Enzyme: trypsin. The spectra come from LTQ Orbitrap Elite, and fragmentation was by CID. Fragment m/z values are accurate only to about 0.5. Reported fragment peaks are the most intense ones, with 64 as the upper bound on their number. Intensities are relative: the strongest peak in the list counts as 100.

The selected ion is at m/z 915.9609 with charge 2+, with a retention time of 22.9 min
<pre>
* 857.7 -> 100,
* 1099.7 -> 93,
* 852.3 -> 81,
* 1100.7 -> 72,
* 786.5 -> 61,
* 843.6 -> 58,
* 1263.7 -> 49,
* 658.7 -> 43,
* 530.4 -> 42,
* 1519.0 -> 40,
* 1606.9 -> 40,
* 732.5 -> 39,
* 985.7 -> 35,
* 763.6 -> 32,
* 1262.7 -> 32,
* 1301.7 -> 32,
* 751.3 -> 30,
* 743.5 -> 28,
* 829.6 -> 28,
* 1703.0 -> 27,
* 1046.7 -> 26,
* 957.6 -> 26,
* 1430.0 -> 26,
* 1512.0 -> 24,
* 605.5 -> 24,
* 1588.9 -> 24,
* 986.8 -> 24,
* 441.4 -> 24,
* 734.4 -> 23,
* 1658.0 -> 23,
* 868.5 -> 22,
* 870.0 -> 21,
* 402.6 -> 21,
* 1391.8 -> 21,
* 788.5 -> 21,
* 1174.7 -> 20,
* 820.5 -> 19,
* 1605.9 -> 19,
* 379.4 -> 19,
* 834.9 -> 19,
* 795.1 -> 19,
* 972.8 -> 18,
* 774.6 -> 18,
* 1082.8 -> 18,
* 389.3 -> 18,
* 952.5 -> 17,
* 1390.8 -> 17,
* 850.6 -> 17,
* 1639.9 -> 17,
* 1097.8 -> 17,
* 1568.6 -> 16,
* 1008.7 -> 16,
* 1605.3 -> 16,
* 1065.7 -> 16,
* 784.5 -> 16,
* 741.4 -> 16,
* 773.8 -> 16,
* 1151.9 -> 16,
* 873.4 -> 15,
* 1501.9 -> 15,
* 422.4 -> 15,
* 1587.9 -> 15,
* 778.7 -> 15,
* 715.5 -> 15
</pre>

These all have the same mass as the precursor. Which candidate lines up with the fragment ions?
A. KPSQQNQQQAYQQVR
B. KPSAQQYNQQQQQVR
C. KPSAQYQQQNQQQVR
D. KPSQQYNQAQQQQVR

Answer: D
Matched b and y ion counts: 12 for A, 11 for B, 10 for C and 18 for D.

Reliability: 99%
Assignments: y_7 = 857.7; y_9 = 1099.7; y_14(2+) = 852.3; y_9 M+1 = 1100.7; y_6 = 786.5; y_5 = 658.7; y_4 = 530.4; y_12 = 1519.0; b_6 = 732.5; y_8 = 985.7; y_10 = 1262.7; b_11 = 1301.7; b_7-NH3 = 829.6; y_14 = 1703.0; b_8-NH3 = 957.6; b_12 = 1430.0; y_13-NH3 = 1588.9; y_8 M+1 = 986.8; b_4 = 441.4; y_3 = 402.6; y_13 = 1605.9; y_9-NH3 = 1082.8; y_11 = 1390.8; b_14-NH3 = 1639.9; y_12-NH3 = 1501.9; y_13-H2O = 1587.9; b_6-NH3 = 715.5